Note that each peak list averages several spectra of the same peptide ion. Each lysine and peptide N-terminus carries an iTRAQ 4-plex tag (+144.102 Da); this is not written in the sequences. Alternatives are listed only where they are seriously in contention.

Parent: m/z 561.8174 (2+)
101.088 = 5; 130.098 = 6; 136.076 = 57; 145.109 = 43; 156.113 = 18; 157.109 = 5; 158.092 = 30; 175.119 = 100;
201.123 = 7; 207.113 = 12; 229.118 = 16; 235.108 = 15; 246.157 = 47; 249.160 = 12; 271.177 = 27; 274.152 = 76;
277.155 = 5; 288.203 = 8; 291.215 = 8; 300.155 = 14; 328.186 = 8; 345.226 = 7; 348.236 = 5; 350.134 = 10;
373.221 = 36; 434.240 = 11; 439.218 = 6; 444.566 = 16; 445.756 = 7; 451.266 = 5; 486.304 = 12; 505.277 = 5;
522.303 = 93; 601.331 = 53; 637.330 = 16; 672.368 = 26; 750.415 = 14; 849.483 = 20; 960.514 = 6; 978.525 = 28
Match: EVLDAYLR (99%)
Intensity explained: 88%
Bond coverage: 7 of 7
Organism: Arabidopsis thaliana
Order not shown by the fragments: none
Identified fragments:
101.088 = 5 <none>; 130.098 = 6 <none>; 136.076 = 57 <Y immonium>; 145.109 = 43 <whole tag>; 156.113 = 18 <none>; 157.109 = 5 <y_1-H2O>; 158.092 = 30 <y_1-NH3>; 175.119 = 100 <y_1>;
201.123 = 7 <internal LD-CO>; 207.113 = 12 <internal AY-CO>; 229.118 = 16 <internal LD>; 235.108 = 15 <internal AY>; 246.157 = 47 <a_1>; 249.160 = 12 <internal YL-CO>; 271.177 = 27 <y_2-NH3>; 274.152 = 76 <b_1>;
277.155 = 5 <internal YL>; 288.203 = 8 <y_2>; 291.215 = 8 <none>; 300.155 = 14 <internal LDA>; 328.186 = 8 <internal VLD>; 345.226 = 7 <a_2>; 348.236 = 5 <none>; 350.134 = 10 <internal DAY>;
373.221 = 36 <b_2>; 434.240 = 11 <y_3-NH3>; 439.218 = 6 <none>; 444.566 = 16 <none>; 445.756 = 7 <none>; 451.266 = 5 <y_3>; 486.304 = 12 <b_3>; 505.277 = 5 <y_4-NH3>;
522.303 = 93 <y_4>; 601.331 = 53 <b_4>; 637.330 = 16 <y_5>; 672.368 = 26 <b_5>; 750.415 = 14 <y_6>; 849.483 = 20 <y_7>; 960.514 = 6 <none>; 978.525 = 28 <none>

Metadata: Species: Arabidopsis thaliana. The experiment used HCD for fragmentation.